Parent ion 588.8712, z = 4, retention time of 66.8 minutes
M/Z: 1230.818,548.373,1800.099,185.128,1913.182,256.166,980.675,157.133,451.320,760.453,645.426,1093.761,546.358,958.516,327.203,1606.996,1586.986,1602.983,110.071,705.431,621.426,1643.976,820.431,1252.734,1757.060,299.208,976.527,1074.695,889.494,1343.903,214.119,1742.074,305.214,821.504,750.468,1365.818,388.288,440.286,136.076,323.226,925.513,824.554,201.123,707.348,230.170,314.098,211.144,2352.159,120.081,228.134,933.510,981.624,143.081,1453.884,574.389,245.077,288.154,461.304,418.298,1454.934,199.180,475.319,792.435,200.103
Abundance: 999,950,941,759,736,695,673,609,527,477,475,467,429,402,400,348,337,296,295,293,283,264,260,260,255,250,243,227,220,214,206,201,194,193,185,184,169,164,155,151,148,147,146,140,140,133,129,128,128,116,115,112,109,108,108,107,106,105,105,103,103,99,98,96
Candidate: LAAAILGGVDQIHIK[+304.2071]PK[+304.2071]
Conf.: 99%
Mods: a TMTpro tag on K15 and a TMTpro tag on K17
Molecular formula: C96[13C]14H188N24[15N]4O27
Calculated monoisotopic mass: 2351.4550 Da
Matched intensity: 53%
Cleavages seen: 12 of 16
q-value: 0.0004
From protein: RCG32973 (Fbll1, A6HDI9)
Location: 146-162
Taxon: Rattus norvegicus
Neutral mass: 2351.456 Da
Peak labels: 451.32 is y1; 548.37 is y2; 980.68 is y3; 1093.76 is y4; 1230.82 is y5; 1343.90 is y6; 1586.99 is y8; 1800.10 is y11; 1913.18 is y12; 185.13 is b2; 256.17 is b3; 327.20 is b4; 440.29 is b5; 1454.93 is y7-NH3; 157.13 is a2; 299.21 is a4; 143.08 is internal AA; 214.12 is internal AAA; 228.13 is internal LGG; 110.07 is immonium H; 305.21 is intact tag

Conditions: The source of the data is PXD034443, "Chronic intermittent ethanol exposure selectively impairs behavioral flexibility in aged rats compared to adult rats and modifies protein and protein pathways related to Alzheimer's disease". The sample analysed here came from Rattus norvegicus. The sample: material: hippocampus; time: young adult (8 weeks old at start); tmt mix: ethanol gavage and water gavage rats; fraction: 17. Digestion protease: trypsin. The spectra were recorded on Q Exactive HF.